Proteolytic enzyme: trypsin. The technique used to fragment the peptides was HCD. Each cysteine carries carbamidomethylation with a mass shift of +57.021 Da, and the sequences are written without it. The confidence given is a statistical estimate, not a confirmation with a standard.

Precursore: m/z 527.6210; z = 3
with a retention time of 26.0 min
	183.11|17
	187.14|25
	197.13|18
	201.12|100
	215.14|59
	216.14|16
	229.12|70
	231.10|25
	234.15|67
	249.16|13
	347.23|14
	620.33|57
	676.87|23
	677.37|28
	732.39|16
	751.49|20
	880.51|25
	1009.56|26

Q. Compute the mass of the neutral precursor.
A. Taking the proton mass 1.00728 off the m/z and then multiplying by 3 gives 1579.841 Da.

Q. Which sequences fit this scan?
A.
1) VELTEEEKLYISK - almost certain

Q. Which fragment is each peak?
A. y2 234.15; y3 347.23; y7 880.51; y8 1009.56; y10^2 620.33; y11^2 676.87; b2 229.12; y2-18 216.14; y12-18^2 732.39; a2 201.12; internal LT-28 187.14; internal LT-18 197.13; internal LT 215.14; internal TE 231.10; y11^2 M+1 677.37

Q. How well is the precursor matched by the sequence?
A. With a calculated m/z of 527.6188, the error comes to +4.2 ppm.